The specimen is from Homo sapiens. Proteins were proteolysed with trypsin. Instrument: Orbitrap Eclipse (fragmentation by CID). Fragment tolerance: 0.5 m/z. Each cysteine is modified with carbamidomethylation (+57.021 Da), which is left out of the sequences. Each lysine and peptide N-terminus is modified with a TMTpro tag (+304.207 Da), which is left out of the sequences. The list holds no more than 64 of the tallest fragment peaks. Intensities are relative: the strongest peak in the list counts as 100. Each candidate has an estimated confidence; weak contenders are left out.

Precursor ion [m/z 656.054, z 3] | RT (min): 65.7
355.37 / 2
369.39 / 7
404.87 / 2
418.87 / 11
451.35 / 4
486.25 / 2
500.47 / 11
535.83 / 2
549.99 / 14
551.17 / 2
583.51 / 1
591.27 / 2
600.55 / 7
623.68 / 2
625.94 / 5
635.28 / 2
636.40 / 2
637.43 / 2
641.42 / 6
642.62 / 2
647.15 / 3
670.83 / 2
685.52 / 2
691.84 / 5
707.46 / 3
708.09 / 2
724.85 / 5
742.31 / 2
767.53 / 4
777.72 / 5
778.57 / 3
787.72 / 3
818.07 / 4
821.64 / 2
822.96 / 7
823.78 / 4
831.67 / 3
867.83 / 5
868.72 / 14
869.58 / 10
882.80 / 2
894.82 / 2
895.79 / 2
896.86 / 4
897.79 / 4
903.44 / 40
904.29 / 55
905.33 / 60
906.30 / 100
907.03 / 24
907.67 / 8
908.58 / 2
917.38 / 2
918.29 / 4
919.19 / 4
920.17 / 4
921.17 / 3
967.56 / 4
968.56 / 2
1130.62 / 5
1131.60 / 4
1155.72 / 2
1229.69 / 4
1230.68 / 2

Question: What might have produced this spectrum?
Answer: KVYVTLTCAFR (very high, 99%)

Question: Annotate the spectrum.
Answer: 868.72 = y7, 549.99 = b4++, 418.87 = b2++, 500.47 = b3++, 369.39 = b1++, 600.55 = b5++, 822.96 = b9++, 1130.62 = y9, 1229.69 = y10, 1131.60 = y9 M+1, 967.56 = y8, 767.53 = y6, 787.72 = b8++, 707.46 = b7++, 968.56 = y8 M+1, 1230.68 = y10 M+1

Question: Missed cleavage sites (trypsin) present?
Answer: 1 left uncut: after K1.